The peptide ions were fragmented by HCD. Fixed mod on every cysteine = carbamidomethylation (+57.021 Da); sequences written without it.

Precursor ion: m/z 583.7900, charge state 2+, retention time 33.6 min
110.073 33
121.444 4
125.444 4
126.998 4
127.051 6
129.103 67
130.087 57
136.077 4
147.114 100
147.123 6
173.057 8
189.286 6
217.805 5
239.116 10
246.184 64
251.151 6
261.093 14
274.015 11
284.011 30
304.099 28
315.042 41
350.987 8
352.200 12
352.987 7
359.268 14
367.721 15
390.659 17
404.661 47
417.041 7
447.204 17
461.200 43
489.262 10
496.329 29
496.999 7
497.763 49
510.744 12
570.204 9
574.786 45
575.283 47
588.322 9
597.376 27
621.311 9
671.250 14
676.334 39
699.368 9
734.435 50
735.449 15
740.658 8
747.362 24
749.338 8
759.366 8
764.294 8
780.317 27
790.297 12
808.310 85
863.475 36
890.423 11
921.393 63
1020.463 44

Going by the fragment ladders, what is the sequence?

For precursor m/z 583.7900 and charge 2+: neutral mass 1165.565 Da.

y series, C-terminal residue first, counted from water plus a proton (19.018):
y1 147.114: +128.096 = K
y2 246.184: +99.070 = V
y3 359.268: +113.084 = L/I
y4 496.329: +137.061 = H
y5 597.376: +101.047 = T
y6 734.435: +137.059 = H
y7 863.475: +129.040 = E
Beyond the last y ion, up to the whole peptide (MH+): 303.10 = residues not identified by this step

b series read N-terminus first; origin at a proton (1.007):
b2 173.057: +172.050 = possibly D + G
b3 304.099: +131.042 = M
b5 570.204: +266.105 = possibly E + H
b6 671.250: +101.046 = T
b7 808.310: +137.060 = H
b8 921.393: +113.083 = L/I
b9 1020.463: +99.070 = V
The whole peptide (MH+ - H2O) lies 128.10 above the last b ion, matching K

Putting the steps together: (172.050 Da)MEHTHLVK. This is not a full sequence. Each L may be isoleucine.

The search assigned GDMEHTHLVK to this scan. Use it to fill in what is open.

172.050 = GD (calculated 172.048)
Whole peptide: calculated 1165.555 Da, measured 1165.565.

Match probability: 99%
Ion assignments: 147.11 (y1), 246.18 (y2), 359.27 (y3), 496.33 (y4), 597.38 (y5), 734.44 (y6), 367.72 (y6^2), 863.48 (y7), 497.76 (y8^2), 173.06 (b2), 304.10 (b3), 570.20 (b5), 671.25 (b6), 808.31 (b7), 404.66 (b7^2), 921.39 (b8), 461.20 (b8^2), 1020.46 (b9), 129.10 (y1-H2O), 130.09 (y1-NH3), 790.30 (b7-H2O), 780.32 (a7), 574.79 (precursor-H2O^2), 239.12 (internal HT), 251.15 (internal HL), 261.09 (internal ME), 352.20 (internal THL), 489.26 (internal HTHL), 110.07 (imm(H)), 575.28 (precursor-H2O^2 iso1)